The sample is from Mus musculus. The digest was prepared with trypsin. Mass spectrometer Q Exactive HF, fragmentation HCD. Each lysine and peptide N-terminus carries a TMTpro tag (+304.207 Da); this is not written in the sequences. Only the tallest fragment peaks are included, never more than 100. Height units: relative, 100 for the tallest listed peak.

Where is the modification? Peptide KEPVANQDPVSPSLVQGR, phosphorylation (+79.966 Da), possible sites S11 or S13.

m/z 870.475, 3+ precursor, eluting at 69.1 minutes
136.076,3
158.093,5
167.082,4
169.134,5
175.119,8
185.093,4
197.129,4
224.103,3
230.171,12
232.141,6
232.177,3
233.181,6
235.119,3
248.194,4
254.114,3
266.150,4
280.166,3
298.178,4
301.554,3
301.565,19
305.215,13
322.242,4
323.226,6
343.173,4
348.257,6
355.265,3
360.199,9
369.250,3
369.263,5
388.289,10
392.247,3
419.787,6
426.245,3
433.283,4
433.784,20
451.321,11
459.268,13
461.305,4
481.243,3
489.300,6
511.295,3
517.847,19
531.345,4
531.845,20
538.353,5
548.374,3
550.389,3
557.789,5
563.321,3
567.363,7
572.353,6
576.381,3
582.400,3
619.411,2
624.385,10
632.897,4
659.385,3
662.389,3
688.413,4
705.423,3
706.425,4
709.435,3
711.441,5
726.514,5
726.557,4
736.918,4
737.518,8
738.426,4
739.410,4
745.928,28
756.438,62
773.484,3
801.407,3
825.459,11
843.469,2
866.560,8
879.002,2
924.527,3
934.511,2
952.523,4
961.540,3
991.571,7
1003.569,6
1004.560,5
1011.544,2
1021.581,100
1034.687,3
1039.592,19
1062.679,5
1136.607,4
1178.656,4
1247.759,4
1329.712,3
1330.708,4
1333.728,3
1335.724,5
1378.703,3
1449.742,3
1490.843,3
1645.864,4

Site assignment: S11 (KEPVANQDPVS[Phospho]PSLVQGR). Take y6+ at 659.385 and y7+ at 756.438: this evidence fits S11 and not S13.

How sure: 99%
Fragment matches: y1-NH3+ = 158.093 | internal PS-H2O = 167.082 | internal PV-CO = 169.134 | y1+ = 175.119 | internal PS = 185.093 | internal PV = 197.129 | y2+ = 232.141 | internal PSL-H2O = 280.166 | internal PSL = 298.178 | intact tag = 305.215 | y3-NH3+ = 343.173 | y3+ = 360.199 | b1++ = 369.263 | b2++ = 433.784 | y4+ = 459.268 | y10-H3PO4++ = 511.295 | b4++ = 531.845 | b5++ = 567.363 | y5+ = 572.353 | b6++ = 624.385 | y6+ = 659.385 | b7++ = 688.413 | b8-H2O++ = 736.918 | b1+ = 737.518 | y7-H2O+ = 738.426 | y7-NH3+ = 739.410 | b8++ = 745.928 | y7+ = 756.438 | y8-H3PO4+ = 825.459 | b2+ = 866.560 | y9-H3PO4+ = 924.527 | y10-H3PO4+ = 1021.581 | a4+ = 1034.687 | b4+ = 1062.679 | y11-H3PO4+ = 1136.607 | b6+ = 1247.759 | y13-H3PO4+ = 1378.703 | y14-H3PO4+ = 1449.742 | b8+ = 1490.843 | y16-H3PO4+ = 1645.864